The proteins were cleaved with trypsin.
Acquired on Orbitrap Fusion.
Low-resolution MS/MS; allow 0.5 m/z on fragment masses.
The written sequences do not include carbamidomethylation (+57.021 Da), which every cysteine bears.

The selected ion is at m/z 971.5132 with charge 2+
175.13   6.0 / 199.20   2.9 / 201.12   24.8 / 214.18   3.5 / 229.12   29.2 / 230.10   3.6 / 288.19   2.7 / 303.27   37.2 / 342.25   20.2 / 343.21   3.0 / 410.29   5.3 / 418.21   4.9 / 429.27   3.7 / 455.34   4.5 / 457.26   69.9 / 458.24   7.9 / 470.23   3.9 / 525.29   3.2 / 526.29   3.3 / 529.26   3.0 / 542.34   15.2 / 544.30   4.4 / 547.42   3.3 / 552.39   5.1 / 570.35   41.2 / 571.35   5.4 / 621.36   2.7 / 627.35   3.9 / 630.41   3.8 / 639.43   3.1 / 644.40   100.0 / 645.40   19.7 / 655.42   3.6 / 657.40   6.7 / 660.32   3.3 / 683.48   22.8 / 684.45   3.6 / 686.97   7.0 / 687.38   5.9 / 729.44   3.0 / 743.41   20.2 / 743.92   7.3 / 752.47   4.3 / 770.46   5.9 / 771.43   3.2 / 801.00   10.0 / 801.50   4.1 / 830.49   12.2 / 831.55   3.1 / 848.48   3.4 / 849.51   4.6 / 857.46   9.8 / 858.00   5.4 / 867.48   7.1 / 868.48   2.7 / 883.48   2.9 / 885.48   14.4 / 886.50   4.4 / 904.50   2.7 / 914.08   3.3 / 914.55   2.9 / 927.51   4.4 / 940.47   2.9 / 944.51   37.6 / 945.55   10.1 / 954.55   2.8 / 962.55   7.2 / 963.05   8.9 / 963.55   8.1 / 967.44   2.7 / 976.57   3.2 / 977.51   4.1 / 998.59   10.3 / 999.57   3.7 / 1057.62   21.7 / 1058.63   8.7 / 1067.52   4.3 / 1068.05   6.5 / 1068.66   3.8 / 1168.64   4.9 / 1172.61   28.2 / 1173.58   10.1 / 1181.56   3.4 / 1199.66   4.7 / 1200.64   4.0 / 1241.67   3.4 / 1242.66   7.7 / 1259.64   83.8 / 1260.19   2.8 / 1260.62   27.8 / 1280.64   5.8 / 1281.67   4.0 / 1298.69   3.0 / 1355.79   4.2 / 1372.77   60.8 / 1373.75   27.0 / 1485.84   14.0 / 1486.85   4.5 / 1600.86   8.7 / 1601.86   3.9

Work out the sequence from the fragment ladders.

From precursor m/z 971.5132 and charge 2+, the neutral mass comes to 1941.012 Da.

y ladder from the C-terminus, baseline water + proton = 19.018:
y1 175.13: +156.11 = R
y2 303.27: +128.14 = K/Q
y3 418.21: +114.94 = D
y4 547.42: +129.21 = E
y5 644.40: +96.98 = P
y6 743.41: +99.01 = V
y7 830.49: +87.08 = S
y8 944.51: +114.02 = N
y9 1057.62: +113.11 = L/I
y10 1172.61: +114.99 = D
y11 1259.64: +87.03 = S
y12 1372.77: +113.13 = L/I
y13 1485.84: +113.07 = L/I
y14 1600.86: +115.02 = D
Delta mass, final y ion to intact peptide (MH+): 341.16 = a gap, left open

b ions in order from the N-terminus, measured from a proton (1.007):
b2 229.12: +228.11 = maybe D + L/I, or E + V, or M + P, or N + N; order not shown
b3 342.25: +113.13 = L/I
b4 457.26: +115.01 = D
b5 570.35: +113.09 = L/I
b6 683.48: +113.13 = L/I
b7 770.46: +86.98 = S
b8 885.48: +115.02 = D
b9 998.59: +113.11 = L/I
b11 1199.66: +201.07 = maybe N + S; order not shown
b12 1298.69: +99.03 = V

Combined: <228.11>LDLLSDLNSVPED(K/Q)R. These steps give only the mass of each gap. Read L as L or I.

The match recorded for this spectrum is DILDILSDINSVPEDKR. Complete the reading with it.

228.11 Da is DI, whose residues add up to 228.111.
Total: 1941.005 Da calculated, 1941.012 Da from the precursor.

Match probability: 0.99
Ions assigned:
m/z 175.13: y1+
m/z 303.27: y2+
m/z 418.21: y3+
m/z 547.42: y4+
m/z 644.40: y5+
m/z 743.41: y6+
m/z 830.49: y7+
m/z 944.51: y8+
m/z 1057.62: y9+
m/z 1172.61: y10+
m/z 1259.64: y11+
m/z 630.41: y11++
m/z 1372.77: y12+
m/z 686.97: y12++
m/z 1485.84: y13+
m/z 1600.86: y14+
m/z 801.00: y14++
m/z 914.08: y16++
m/z 229.12: b2+
m/z 342.25: b3+
m/z 457.26: b4+
m/z 570.35: b5+
m/z 683.48: b6+
m/z 770.46: b7+
m/z 885.48: b8+
m/z 998.59: b9+
m/z 1199.66: b11+
m/z 1298.69: b12+
m/z 627.35: y5-NH3+
m/z 927.51: y8-NH3+
m/z 1241.67: y11-H2O+
m/z 1242.66: y11-NH3+
m/z 1355.79: y12-NH3+
m/z 552.39: b5-H2O+
m/z 752.47: b7-H2O+
m/z 867.48: b8-H2O+
m/z 1181.56: b11-H2O+
m/z 1280.64: b12-H2O+
m/z 201.12: a2+
m/z 429.27: a4+
m/z 542.34: a5+
m/z 655.42: a6+
m/z 857.46: y15++ or a8+
m/z 962.55: parent-H2O++
m/z 458.24: b4+ M+1
m/z 571.35: b5+ M+1
m/z 645.40: y5+ M+1
m/z 684.45: b6+ M+1
m/z 771.43: b7+ M+1
m/z 831.55: y7+ M+1
m/z 868.48: b8-H2O+ M+1
m/z 886.50: b8+ M+1
m/z 945.55: y8+ M+1
m/z 999.57: b9+ M+1
m/z 1058.63: y9+ M+1
m/z 1173.58: y10+ M+1
m/z 1200.64: b11+ M+1
m/z 1373.75: y12+ M+1
m/z 1486.85: y13+ M+1
m/z 1601.86: y14+ M+1